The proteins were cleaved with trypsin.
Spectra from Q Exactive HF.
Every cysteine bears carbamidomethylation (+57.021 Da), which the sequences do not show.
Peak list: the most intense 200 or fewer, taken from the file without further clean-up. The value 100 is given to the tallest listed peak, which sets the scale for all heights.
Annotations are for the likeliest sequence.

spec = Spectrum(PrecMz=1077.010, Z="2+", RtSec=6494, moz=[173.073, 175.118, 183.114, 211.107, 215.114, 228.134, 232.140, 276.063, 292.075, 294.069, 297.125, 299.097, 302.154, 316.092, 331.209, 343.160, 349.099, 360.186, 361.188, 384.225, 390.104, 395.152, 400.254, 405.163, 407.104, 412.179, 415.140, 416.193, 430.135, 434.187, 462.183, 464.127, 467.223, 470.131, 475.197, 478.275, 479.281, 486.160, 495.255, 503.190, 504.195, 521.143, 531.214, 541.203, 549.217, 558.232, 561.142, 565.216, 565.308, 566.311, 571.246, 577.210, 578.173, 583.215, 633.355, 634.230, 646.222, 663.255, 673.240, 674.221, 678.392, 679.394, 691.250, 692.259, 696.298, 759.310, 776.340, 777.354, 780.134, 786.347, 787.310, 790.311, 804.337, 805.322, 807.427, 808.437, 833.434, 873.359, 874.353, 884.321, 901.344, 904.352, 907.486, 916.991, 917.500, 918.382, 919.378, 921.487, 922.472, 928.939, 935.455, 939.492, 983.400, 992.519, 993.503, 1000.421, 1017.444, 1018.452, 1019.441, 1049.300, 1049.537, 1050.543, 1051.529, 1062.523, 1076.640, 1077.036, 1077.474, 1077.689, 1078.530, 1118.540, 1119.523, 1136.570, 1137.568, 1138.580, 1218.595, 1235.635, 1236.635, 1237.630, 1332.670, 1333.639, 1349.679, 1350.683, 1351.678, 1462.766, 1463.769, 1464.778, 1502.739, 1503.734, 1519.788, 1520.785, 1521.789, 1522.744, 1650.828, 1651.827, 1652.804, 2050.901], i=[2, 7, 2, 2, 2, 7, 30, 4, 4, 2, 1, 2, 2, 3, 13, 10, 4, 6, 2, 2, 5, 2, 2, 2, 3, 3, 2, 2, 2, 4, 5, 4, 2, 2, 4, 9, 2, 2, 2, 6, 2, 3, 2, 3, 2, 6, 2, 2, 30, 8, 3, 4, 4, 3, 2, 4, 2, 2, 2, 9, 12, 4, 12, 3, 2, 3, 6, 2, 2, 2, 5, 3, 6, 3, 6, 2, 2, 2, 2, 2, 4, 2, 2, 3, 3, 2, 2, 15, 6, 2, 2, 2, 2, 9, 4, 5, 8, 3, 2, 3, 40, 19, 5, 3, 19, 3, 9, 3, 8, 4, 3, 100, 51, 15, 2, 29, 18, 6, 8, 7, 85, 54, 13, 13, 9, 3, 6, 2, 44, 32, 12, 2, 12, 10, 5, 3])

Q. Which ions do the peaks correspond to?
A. 175.12 is y1 +R, 232.14 is y2 +G, 331.21 is y3 +V, 478.28 is y4 +F, 565.31 is y5 +S, 678.39 is y6 +I, 807.43 is y7 +E, 921.49 is y8 +N, 992.52 is y9 +A, 1049.54 is y10 +G, 1136.57 is y11 +S, 1235.64 is y12 +V, 1349.68 is y13 +N, 1462.77 is y14 +I, 1519.79 is y15 +G, 1650.83 is y16 +M, 228.13 is b2 +LN, 343.16 is b3 +D, 503.19 is b4 +C, 634.23 is b5 +M, 691.25 is b6 +G, 804.34 is b7 +I, 918.38 is b8 +N, 1017.44 is b9 +V, 215.11 is y2-NH3, 1218.60 is y12-NH3, 211.11 is b2-NH3, 486.16 is b4-NH3, 673.24 is b6-H2O, 674.22 is b6-NH3, 787.31 is b7-NH3, 901.34 is b8-NH3, 1000.42 is b9-NH3, 475.20 is a4, 663.26 is a6, 776.34 is a7, 276.06 is int DC, 292.08 is int CM, 302.15 is int MGI, 349.10 is int CMG, 384.23 is int GINV, 390.10 is int NDC, 407.10 is int DCM, 416.19 is int MGIN, 462.18 is int CMGI, 464.13 is int DCMG, 479.28 is y4 M+1, 504.20 is b4 M+1, 566.31 is y5 M+1, 679.39 is y6 M+1, 692.26 is b6 M+1, 808.44 is y7 M+1, 1018.45 is b9 M+1, 1050.54 is y10 M+1, 1137.57 is y11 M+1, 1138.58 is y11 M+2, 1236.64 is y12 M+1, 1237.63 is y12 M+2, 1350.68 is y13 M+1, 1351.68 is y13 M+2, 1463.77 is y14 M+1, 1464.78 is y14 M+2, 1520.79 is y15 M+1, 1521.79 is y15 M+2, 1651.83 is y16 M+1

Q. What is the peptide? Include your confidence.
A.
1) LNDCMGINVSGANEISFVGR (99%)

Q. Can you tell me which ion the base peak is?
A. The m/z 1136.570 peak is y11, meaning the last 11 residues (SGANEISFVGR), charge 1+.

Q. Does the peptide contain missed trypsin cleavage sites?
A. No missed sites.

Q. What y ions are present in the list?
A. y1, y2, y3, y4, y5, y6, y7, y8, y9, y10, y11, y12, y13, y14, y15 and y16.

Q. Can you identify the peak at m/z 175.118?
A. The peak at m/z 175.118 is y1: the last residue (R), charge 1+.